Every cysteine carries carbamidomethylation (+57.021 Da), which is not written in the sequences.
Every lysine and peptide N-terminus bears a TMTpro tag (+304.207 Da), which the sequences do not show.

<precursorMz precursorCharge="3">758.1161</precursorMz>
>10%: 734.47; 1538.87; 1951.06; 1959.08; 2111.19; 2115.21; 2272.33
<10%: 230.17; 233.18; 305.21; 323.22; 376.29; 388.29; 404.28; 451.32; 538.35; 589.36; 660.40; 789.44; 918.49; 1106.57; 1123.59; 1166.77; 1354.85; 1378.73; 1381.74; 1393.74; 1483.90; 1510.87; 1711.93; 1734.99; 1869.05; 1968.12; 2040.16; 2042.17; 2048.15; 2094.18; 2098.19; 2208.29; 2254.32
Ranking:
1. VGQAEESTKPVSK - 99%
Chemical formula: C81[13C]21H173N19[15N]6O31; Precursor mass error: +0.4 ppm; Bonds covered: 9 of 12; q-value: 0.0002; From protein: Nucleoporin 214 (Nup214, D4ACK1); Position in protein: 1412-1424; Protein's organism: Rattus norvegicus; Neutral mass: 2271.326 Da
Peak annotations: parent 2272.33 | y4 734.47 | b9 1538.87 | b1 404.28 | y12 1869.05 | y2 538.35 | cleaved tag 305.21 | a9 1510.87 | b11 1734.99 | y1 451.32 | y7 1354.85 | b6 918.49 | b5 789.44 | y5 1166.77 | b3 589.36 | a1 376.29 | b4 660.40 | b8 1106.57 | y8 1483.90

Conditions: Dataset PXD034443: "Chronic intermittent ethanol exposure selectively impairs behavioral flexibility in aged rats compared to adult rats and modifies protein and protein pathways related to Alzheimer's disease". The specimen is from Rattus norvegicus. Sample conditions: material: hippocampus; time: aged (70 weeks old at start); tmt mix: ethanol gavage and water gavage rats; fraction: 17. The proteins had been digested by trypsin. Data acquired on Q Exactive HF.